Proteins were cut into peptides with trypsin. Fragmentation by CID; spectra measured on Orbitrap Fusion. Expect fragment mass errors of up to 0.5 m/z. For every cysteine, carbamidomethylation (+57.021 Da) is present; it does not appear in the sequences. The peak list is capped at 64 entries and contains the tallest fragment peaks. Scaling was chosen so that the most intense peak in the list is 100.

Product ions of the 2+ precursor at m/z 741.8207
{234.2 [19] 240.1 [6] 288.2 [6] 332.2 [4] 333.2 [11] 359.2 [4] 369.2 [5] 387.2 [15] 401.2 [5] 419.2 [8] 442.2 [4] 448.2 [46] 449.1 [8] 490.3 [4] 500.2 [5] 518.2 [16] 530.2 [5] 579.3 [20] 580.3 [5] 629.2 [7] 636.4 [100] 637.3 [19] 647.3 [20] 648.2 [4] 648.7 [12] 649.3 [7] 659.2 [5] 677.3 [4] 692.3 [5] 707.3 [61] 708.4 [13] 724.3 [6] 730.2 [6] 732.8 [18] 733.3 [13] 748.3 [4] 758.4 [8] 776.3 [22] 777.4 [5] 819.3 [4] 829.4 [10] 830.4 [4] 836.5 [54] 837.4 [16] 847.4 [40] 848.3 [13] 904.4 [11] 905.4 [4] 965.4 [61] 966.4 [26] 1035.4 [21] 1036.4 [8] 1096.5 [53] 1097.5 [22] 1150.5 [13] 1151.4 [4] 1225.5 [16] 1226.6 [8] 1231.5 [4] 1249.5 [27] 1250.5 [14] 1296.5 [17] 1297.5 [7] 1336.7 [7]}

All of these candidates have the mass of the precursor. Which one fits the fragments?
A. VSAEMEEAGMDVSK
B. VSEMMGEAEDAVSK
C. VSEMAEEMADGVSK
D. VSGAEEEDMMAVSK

A. Ion matches (b and y): 23 for A, 12 for B, 15 for C and 8 for D.

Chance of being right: 0.99
Fragment annotation:
  234.2 y_2
  240.1 b_3-18
  333.2 y_3
  359.2 a_4
  369.2 b_4-18
  387.2 b_4
  448.2 y_4
  449.1 y_4 isotope
  490.3 a_5
  500.2 b_5-18
  518.2 b_5
  579.3 y_5
  580.3 y_5 isotope
  629.2 b_6-18
  636.4 y_6
  637.3 y_6 isotope
  647.3 b_6
  648.2 b_6 isotope
  648.7 y_12^2+
  692.3 y_13^2+
  707.3 y_7
  708.4 y_7 isotope
  732.8 precursor-18^2+
  748.3 a_7
  758.4 b_7-18
  776.3 b_7
  777.4 b_7 isotope
  829.4 b_8-18
  836.5 y_8
  837.4 y_8 isotope
  847.4 b_8
  848.3 b_8 isotope
  904.4 b_9
  905.4 b_9 isotope
  965.4 y_9
  966.4 y_9 isotope
  1035.4 b_10
  1036.4 b_10 isotope
  1096.5 y_10
  1097.5 y_10 isotope
  1150.5 b_11
  1151.4 b_11 isotope
  1225.5 y_11
  1226.6 y_11 isotope
  1231.5 b_12-18
  1249.5 b_12
  1250.5 b_12 isotope
  1296.5 y_12
  1297.5 y_12 isotope
  1336.7 b_13